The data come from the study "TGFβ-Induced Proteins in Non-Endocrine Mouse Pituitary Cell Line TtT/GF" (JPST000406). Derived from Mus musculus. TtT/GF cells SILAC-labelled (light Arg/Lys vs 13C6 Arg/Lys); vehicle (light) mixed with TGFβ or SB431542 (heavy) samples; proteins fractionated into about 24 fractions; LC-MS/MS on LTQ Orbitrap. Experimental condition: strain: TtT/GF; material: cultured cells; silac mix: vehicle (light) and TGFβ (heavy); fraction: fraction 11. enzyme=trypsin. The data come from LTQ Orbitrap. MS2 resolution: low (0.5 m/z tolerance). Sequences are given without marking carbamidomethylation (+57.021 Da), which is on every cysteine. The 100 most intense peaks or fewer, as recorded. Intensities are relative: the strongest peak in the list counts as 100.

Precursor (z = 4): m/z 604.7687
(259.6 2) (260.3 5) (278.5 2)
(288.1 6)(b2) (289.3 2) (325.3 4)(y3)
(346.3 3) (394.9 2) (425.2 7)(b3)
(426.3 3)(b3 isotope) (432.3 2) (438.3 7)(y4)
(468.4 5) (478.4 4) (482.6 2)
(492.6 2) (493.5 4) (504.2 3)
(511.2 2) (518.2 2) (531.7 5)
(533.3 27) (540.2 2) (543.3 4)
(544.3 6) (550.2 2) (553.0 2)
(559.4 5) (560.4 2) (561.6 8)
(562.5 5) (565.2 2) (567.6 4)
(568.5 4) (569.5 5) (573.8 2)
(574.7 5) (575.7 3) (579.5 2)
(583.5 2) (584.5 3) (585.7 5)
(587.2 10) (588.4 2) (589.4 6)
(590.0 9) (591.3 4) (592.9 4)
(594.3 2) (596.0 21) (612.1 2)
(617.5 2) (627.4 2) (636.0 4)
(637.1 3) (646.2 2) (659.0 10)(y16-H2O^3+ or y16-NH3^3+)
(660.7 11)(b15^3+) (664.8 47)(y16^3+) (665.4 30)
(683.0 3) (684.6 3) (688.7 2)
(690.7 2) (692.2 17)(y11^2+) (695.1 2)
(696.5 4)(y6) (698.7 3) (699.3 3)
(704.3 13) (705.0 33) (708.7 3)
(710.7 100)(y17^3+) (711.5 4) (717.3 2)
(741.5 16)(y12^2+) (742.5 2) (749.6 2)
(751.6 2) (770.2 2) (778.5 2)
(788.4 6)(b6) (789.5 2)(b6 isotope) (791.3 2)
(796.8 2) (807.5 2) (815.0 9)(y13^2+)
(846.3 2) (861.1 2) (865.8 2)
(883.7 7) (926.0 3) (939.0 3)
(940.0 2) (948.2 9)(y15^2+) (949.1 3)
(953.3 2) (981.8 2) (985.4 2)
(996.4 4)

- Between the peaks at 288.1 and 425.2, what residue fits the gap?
  Here the gap is 137.1, a match for histidine (H) with its residue mass of 137.1.

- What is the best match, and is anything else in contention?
  TWHPEHFVCTHCQEEIGSR(+6)
Certainty: near certain, 99%

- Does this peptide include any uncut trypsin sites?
  Missed sites: 0.